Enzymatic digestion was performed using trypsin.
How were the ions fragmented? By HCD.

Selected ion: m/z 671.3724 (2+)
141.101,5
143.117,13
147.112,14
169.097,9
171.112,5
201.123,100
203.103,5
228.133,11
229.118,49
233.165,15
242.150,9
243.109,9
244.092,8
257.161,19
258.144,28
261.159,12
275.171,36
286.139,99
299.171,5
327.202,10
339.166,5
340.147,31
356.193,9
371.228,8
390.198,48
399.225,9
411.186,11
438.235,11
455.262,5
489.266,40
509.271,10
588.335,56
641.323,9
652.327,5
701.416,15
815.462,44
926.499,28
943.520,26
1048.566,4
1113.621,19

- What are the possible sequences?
  1. DLGLQNIVVDQK | 99%

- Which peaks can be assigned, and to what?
  147.112: y1+ | 275.171: y2+ | 390.198: y3+ | 489.266: y4+ | 588.335: y5+ | 701.416: y6+ | 815.462: y7+ | 943.520: y8+ | 1113.621: y10+ | 229.118: b2+ | 286.139: b3+ | 399.225: b4+ | 641.323: b6+ | 257.161: y2-H2O+ | 926.499: y8-NH3+ | 509.271: b5-H2O+ | 201.123: a2+ | 258.144: a3+ | 371.228: a4+ | 143.117: internal LG-CO | 171.112: internal LG | 228.133: internal NI | 242.150: internal LQ | 243.109: internal QN | 244.092: internal DQ | 299.171: internal GLQ | 327.202: internal NIV | 356.193: internal LQN | 455.262: internal QNIV

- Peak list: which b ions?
  b2, b3, b4 and b6.

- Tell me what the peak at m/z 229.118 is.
  That's b2+ at m/z 229.118, in other words the first 2 residues (DL), charge 1+.

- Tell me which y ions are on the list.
  y1, y2, y3, y4, y5, y6, y7, y8 and y10.

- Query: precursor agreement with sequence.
  A theoretical m/z of 671.3723 puts the error at +0.2 ppm.